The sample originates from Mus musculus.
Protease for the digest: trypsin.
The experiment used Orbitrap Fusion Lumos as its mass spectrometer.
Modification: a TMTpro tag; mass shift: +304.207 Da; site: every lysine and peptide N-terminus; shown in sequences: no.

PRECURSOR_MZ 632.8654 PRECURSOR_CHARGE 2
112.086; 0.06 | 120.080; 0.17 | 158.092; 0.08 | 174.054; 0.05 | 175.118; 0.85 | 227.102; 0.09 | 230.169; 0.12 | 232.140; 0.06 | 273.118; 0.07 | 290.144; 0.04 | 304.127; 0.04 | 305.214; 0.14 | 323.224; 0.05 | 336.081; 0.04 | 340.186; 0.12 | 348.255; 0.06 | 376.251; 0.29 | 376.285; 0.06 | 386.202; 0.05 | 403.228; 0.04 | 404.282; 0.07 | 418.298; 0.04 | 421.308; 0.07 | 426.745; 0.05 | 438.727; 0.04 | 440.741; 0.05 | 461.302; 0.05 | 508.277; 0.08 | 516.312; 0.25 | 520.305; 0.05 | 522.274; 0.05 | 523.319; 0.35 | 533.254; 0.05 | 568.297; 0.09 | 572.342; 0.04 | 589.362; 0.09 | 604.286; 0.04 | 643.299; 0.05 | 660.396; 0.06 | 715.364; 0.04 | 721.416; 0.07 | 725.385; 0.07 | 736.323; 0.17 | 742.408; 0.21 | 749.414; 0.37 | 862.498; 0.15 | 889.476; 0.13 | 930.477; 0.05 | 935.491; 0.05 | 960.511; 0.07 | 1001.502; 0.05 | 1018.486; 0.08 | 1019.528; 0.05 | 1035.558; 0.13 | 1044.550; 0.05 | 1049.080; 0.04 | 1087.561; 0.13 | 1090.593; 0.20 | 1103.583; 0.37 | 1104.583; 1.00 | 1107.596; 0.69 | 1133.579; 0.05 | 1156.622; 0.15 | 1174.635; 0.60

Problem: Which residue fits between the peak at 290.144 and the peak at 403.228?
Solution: The gap comes to 113.084. The residue that fits is leucine or isoleucine (L/I), residue mass 113.084.

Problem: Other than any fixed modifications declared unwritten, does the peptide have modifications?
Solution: No modifications to list.

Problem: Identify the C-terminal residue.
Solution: Arginine, symbol R.

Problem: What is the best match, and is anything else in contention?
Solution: AFPELLDR
Probability: 99%
Other possibilities: -

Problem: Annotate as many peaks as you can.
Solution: 112.086 is immonium R-NH3; 120.080 is immonium F; 158.092 is y1-NH3; 175.118 is y1; 273.118 is y2-NH3; 290.144 is y2; 305.214 is intact tag; 340.186 is internal PEL; 348.255 is a1; 376.251 is b1; 386.202 is y3-NH3; 403.228 is y3; 516.312 is y4; 523.319 is b2; 568.297 is internal PELLD; 721.416 is a4; 725.385 is y6-NH3; 742.408 is y6; 749.414 is b4; 862.498 is b5; 889.476 is y7

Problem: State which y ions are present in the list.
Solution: y1, y2, y3, y4, y6 and y7.

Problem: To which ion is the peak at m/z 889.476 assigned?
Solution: The ion y7 gives the peak at m/z 889.476; it corresponds to the last 7 residues (FPELLDR), charge 1+.

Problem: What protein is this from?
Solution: Solute carrier family 22 member 12 (Slc22a12, Q8CFZ5), residues 2 to 9.

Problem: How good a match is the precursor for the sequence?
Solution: Since the calculated m/z is 632.8647, the error works out to +1.2 ppm.